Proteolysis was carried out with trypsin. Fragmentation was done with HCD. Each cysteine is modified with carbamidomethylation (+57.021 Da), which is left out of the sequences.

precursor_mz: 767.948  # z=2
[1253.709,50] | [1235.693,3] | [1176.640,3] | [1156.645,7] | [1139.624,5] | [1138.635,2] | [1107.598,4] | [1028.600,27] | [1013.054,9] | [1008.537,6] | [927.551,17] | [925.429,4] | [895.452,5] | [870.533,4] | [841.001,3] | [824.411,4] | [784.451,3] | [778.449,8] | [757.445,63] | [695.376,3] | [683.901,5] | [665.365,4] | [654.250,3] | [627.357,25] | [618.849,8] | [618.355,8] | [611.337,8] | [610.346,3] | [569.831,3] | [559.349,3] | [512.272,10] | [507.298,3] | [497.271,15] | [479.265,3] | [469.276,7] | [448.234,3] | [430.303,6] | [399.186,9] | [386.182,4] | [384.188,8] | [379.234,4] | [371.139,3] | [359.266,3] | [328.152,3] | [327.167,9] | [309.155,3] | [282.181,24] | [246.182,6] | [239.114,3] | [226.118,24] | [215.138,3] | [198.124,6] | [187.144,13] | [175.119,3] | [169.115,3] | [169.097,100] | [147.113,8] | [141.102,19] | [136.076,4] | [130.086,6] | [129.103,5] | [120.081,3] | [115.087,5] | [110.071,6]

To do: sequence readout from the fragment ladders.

The neutral mass calculated from the precursor m/z 767.948 and charge 2+ is 1533.881 Da.

With water plus a proton (19.018) as the starting point, the y ladder from the C-terminus reads:
y1 147.113: +128.095 = K
y2 246.182: +99.069 = V
y3 359.266: +113.084 = L/I
y4 430.303: +71.037 = A
y5 559.349: +129.046 = E
y7 757.445: +198.096 = possibly P + T
y8 870.533: +113.088 = L/I
y9 927.551: +57.018 = G
y10 1028.600: +101.049 = T
y11 1156.645: +128.045 = Q
y12 1253.709: +97.064 = P
Remainder from the last y ion to MH+: 281.18 = an unresolved gap

Beginning at a proton (1.007), read the b ions from the N-terminus:
b2 169.097: +168.090 = possibly A + P
b3 282.181: +113.084 = L/I
b4 379.234: +97.053 = P
b5 507.298: +128.064 = Q
b7 665.365: +158.067 = possibly A + S, or G + T
b8 778.449: +113.084 = L/I
b? 1176.640: +398.191 = an unresolved gap
End of the b ladder to MH+ - H2O: 340.24 = an unresolved gap

Together the steps give [gap 168.090]LPQTGL[gap 198.096]EALVK, with each open stretch written as its mass. Each L may be isoleucine.

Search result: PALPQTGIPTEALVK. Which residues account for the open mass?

PA accounts for the 168.090 gap (calc. 168.090).
PT accounts for the 198.096 gap (calc. 198.100).
Peptide mass: 1533.877 Da (calculated).

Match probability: 0.99
Labelled peaks: 129.103 y1-H2O+; 130.086 y1-NH3+; 141.102 a2+; 147.113 y1+; 169.097 b2+; 198.124 int(PQ-CO); 226.118 int(PQ); 246.182 y2+; 282.181 b3+; 309.155 int(PQT-H2O); 327.167 int(PQT); 328.152 int(PTE); 359.266 y3+; 379.234 b4+; 384.188 int(PQTG); 399.186 int(PTEA); 430.303 y4+; 497.271 int(PQTGI); 507.298 b5+; 512.272 int(PTEAL); 559.349 y5+; 569.831 y11-H2O++; 611.337 int(PTEALV); 618.355 y12-H2O++; 618.849 y12-NH3++; 627.357 y12++; 665.365 b7+; 683.901 y13++; 757.445 y7+; 778.449 b8+; 870.533 y8+; 927.551 y9+; 1028.600 y10+; 1138.635 y11-H2O+; 1139.624 y11-NH3+; 1156.645 y11+; 1176.640 b12+; 1235.693 y12-H2O+; 1253.709 y12+